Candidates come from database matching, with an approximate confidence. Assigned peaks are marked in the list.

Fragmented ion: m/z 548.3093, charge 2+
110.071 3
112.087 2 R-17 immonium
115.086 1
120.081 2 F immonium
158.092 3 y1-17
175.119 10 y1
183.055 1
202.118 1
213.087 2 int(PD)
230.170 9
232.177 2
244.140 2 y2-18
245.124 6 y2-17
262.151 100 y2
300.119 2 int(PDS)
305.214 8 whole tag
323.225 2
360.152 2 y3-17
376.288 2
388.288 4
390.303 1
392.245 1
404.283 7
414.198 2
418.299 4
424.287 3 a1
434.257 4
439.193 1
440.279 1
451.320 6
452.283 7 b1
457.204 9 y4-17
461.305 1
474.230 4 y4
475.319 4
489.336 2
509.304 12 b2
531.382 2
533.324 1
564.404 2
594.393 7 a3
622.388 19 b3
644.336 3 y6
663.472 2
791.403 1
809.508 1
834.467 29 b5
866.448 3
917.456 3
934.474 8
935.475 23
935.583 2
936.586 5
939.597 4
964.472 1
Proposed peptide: [+304.2071]-FGLPDSR, 90%
Modifications: a TMTpro tag on the N-terminus
Elemental formula: C43[13C]7H79N11[15N]2O14
Calculated mass: 1094.6045 Da
Precursor mass error: -0.4 ppm
Intensity explained: 66%
Cleavages seen: 5 of 6
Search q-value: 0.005
Taxon: Mus musculus
Precursor neutral mass: 1094.604 Da

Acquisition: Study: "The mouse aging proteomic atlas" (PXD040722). Derived from Mus musculus. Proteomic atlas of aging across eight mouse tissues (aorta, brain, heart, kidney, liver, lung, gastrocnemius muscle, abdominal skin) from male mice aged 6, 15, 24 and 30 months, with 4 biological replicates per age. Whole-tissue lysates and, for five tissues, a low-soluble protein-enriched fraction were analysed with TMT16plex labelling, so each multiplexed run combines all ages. Recorded for this sample: strain: C57BL/6J; genotype: wild type; mixed in run: ages 6, 15, 24 and 30 months. The peptides result from digestion with trypsin. The measurements were made on Orbitrap Fusion Lumos.